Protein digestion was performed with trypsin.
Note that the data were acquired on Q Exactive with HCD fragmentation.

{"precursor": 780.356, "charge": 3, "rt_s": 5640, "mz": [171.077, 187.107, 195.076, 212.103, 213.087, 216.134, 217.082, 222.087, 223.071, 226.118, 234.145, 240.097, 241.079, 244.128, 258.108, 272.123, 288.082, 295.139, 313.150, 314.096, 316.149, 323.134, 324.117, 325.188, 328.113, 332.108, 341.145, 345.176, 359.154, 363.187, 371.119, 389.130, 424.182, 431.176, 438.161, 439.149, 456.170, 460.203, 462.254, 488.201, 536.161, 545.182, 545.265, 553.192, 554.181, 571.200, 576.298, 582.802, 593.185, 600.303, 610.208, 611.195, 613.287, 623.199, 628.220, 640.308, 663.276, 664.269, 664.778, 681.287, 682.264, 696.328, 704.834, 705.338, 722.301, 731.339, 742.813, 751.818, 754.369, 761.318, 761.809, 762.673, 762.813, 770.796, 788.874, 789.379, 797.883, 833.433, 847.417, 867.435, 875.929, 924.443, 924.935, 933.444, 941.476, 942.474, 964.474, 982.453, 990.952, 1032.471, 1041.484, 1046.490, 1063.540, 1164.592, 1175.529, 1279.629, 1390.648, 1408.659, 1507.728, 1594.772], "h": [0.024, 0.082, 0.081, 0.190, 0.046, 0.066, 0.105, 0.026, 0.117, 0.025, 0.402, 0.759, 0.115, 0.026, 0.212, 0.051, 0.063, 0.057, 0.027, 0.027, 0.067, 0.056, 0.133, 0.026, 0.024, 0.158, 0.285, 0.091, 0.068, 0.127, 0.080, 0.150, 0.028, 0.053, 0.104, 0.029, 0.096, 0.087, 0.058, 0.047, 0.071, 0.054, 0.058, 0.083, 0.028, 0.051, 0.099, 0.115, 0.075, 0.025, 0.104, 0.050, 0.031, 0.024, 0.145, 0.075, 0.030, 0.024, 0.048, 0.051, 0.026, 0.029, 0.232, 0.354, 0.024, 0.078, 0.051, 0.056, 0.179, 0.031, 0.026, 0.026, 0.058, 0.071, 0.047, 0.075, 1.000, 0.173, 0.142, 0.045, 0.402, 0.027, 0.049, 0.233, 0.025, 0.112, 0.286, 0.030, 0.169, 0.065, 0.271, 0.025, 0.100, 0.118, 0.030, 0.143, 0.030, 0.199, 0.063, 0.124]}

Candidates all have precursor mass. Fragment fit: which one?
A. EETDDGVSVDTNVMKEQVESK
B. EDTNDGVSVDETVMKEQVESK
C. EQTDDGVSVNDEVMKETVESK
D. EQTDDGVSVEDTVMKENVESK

Select D (EQTDDGVSVEDTVMKENVESK). Matched fragment ions of the b and y series: 3 for A, 3 for B, 16 for C and 25 for D.

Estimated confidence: very high
Ion assignments: 187.107: int(VS), 216.134: y2-18, 217.082: int(TD), 226.118: int(GVS-18), 234.145: y2, 240.097: b2-18, 241.079: b2-17, 244.128: int(GVS), 258.108: b2, 272.123: int(DGV), 288.082: int(DDG), 314.096: int(TDD-18), 316.149: int(SVE), 332.108: int(TDD), 341.145: b3-18, 345.176: y3-18, 359.154: b3, 363.187: y3, 389.130: int(TDDG), 431.176: int(SVED), 456.170: b4-18, 462.254: y4, 571.200: b5-18, 576.298: y5, 582.802: y10^2+, 628.220: b6-18, 640.308: y11^2+, 704.834: y12^2+, 705.338: y6, 754.369: y13^2+, 788.874: y14-18^2+, 789.379: y14-18^2+ iso1, 797.883: y14^2+, 833.433: y7, 847.417: y15^2+, 875.929: y16^2+, 924.443: y17-18^2+, 924.935: y17-17^2+, 933.444: y17^2+, 964.474: y8, 990.952: y18^2+, 1032.471: y19-18^2+, 1041.484: y19^2+, 1063.540: y9, 1164.592: y10, 1279.629: y11, 1390.648: y12-18, 1408.659: y12, 1507.728: y13, 1594.772: y14